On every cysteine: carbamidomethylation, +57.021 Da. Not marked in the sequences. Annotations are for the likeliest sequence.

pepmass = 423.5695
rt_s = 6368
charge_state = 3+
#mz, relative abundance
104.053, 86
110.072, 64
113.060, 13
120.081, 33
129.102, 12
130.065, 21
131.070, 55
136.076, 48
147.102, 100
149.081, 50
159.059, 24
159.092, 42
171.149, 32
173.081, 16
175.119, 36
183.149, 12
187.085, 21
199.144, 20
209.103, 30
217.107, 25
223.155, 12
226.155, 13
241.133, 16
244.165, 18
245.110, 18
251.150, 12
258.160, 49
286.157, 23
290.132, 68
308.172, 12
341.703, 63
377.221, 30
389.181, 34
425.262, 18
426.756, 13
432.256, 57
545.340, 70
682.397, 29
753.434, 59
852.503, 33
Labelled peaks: [(104.05, "imm M"), (110.07, "imm H"), (159.09, "imm W"), (171.15, "internal VV-CO"), (175.12, "y1"), (199.14, "internal VV"), (209.10, "internal AH"), (223.16, "internal HL-CO"), (251.15, "internal HL"), (258.16, "internal WV-CO"), (286.16, "internal WV"), (290.13, "a2"), (308.17, "internal VAH"), (341.70, "y6 2+"), (377.22, "y7 2+"), (426.76, "y8 2+"), (432.26, "y4"), (545.34, "y5"), (682.40, "y6"), (753.43, "y7"), (852.50, "y8")]
Ranking:
  MWVVAHLSGLR 99%
Mass error: +0.6 ppm | Matched intensity: 60% | Bond coverage: 6 of 10 | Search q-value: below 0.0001 | Protein: Leucine-rich repeat-containing protein 51 (CHLRE_03g174250v5, A8IE76) | Protein's organism: Chlamydomonas reinhardtii | Neutral mass: 1267.687 Da | Order taken from the database: M1-V3, S8-L10

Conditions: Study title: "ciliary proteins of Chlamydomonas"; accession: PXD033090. The sample is from Chlamydomonas reinhardtii. Recorded for this sample: strain: 21gr (CC-1690, mt+); genotype: wild type; material: cilia. Digested with trypsin. Mass spectrometer Q Exactive HF, fragmentation HCD.